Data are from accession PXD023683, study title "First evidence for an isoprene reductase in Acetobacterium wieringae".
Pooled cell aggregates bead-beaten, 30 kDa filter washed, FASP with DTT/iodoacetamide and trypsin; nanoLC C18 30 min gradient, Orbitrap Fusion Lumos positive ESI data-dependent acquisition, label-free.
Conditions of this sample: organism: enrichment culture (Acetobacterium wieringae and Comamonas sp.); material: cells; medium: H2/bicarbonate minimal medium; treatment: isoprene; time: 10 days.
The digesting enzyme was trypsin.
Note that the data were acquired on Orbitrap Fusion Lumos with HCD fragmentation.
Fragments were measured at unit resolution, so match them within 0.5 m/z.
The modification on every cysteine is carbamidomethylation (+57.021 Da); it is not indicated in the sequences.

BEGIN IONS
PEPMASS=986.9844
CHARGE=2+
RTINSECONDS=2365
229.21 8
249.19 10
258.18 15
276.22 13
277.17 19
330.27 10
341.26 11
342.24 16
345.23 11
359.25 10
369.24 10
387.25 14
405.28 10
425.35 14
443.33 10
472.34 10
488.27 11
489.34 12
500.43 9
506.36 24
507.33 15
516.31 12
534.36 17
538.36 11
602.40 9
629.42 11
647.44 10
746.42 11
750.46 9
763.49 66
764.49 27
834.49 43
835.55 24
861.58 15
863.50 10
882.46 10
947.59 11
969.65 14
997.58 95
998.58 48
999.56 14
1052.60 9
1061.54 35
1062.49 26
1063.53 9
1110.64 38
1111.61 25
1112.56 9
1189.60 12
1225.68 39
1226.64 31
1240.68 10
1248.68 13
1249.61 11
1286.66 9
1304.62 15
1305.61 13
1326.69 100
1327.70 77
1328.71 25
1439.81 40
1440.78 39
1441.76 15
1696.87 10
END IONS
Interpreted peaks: 249.19 [a2], 258.18 [y2-H2O], 276.22 [y2], 277.17 [b2], 387.25 [y3-H2O], 405.28 [y3], 506.36 [a5], 516.31 [b5-H2O], 534.36 [b5], 629.42 [b6-H2O], 647.44 [b6], 746.42 [y6-NH3], 763.49 [y6], 764.49 [y6 isotope], 834.49 [y7], 835.55 [y7 isotope], 863.50 [b8], 997.58 [y8], 998.58 [y8 isotope], 1110.64 [y9], 1111.61 [y9 isotope], 1225.68 [y10], 1226.64 [y10 isotope], 1326.69 [y11], 1327.70 [y11 isotope], 1439.81 [y12], 1440.78 [y12 isotope], 1696.87 [y15]
Best match: FESGLITDIYAPNFETR [high]
Elemental formula: C90H133N21O29
Cleavages seen: 10 of 16
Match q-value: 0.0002
Measured neutral mass: 1971.954 Da
Stretches of unproven order: F1-E2, S3-L5, P12-F14, T16-R17